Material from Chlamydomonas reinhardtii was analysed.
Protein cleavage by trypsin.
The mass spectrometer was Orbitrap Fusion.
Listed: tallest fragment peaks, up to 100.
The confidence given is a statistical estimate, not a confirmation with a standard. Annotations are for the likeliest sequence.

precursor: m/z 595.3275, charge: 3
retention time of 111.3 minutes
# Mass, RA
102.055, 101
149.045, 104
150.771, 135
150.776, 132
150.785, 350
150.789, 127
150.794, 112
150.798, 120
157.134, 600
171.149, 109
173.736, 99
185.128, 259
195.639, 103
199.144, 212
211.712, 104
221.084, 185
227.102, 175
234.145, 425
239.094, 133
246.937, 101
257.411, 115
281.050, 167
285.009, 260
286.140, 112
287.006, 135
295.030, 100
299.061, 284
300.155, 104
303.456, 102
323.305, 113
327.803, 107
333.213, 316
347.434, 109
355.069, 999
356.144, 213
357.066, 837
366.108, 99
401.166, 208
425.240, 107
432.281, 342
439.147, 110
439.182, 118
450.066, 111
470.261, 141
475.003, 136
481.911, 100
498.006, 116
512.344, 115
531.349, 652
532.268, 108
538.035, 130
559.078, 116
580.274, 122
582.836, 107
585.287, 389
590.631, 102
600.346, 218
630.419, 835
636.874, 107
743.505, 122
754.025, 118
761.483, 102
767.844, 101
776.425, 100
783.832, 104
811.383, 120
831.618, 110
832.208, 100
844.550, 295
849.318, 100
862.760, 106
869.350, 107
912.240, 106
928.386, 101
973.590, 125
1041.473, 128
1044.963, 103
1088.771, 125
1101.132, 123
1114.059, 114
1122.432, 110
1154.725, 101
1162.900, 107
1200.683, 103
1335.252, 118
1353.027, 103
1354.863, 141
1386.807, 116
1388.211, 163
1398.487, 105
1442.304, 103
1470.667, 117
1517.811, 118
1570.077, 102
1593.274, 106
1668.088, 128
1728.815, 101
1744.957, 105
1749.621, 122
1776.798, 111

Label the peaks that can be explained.
102.055 is Imm-E, 157.134 is a2, 185.128 is b2, 234.145 is y2, 286.140 is internal LDG, 300.155 is b3, 333.213 is y3, 356.144 is internal PEE, 401.166 is internal DGLD, 432.281 is y4, 470.261 is b5, 531.349 is y5, 585.287 is b6, 600.346 is y11²⁺, 630.419 is y6, 743.505 is y7, 811.383 is b8, 844.550 is y8, 973.590 is y9, 1041.473 is b10

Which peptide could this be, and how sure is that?
1. ALDGLDPEETLVVVVSK: 99%

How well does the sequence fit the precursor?
Theory gives m/z 595.3278; the error is then -0.5 ppm.